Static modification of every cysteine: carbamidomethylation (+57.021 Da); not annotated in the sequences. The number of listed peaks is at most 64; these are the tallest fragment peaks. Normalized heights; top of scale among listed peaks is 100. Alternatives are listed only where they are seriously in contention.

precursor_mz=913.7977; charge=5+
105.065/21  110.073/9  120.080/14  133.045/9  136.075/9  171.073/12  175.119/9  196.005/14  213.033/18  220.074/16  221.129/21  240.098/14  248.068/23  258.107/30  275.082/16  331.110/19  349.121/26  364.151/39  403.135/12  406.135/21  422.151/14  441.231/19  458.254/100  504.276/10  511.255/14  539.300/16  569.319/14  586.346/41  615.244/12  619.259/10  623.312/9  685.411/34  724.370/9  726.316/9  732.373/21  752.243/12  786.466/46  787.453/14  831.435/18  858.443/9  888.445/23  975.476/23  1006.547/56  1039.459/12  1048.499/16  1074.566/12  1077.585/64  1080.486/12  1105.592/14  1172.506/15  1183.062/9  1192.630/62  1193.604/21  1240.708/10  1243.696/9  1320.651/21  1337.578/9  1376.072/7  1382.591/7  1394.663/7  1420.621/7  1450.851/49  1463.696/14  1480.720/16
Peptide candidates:
1. SCTFDMCNFQGLQHMLCAHMSALTENCQDAGYTVKPWR: 90%
Mass error: +2.5 ppm
Matched intensity: 56%
Bond coverage: 13 of 37
Measured neutral mass: 4563.952 Da
Fragment assignments: imm. H at 110.07; imm. F at 120.08; imm. Y at 136.08; y1 at 175.12; a2 at 220.07; b2 at 248.07; internal CN at 275.08; b3-H2O at 331.11; b3 at 349.12; internal TFD at 364.15; internal CNF at 422.15; y3-NH3 at 441.23; y3 at 458.25; y9^2 at 539.30; y4-NH3 at 569.32; y4 at 586.35; y5 at 685.41; y6 at 786.47; y8 at 1006.55; y18^2 at 1048.50; y9 at 1077.59; y10 at 1192.63; y11 at 1320.65; y12-NH3 at 1463.70; y12 at 1480.72

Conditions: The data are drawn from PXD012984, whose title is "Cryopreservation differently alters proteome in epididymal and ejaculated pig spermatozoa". Sample organism: Sus scrofa domesticus. Experimental condition: material: spermatozoa. Digestion was done with trypsin. Acquired on TripleTOF 5600.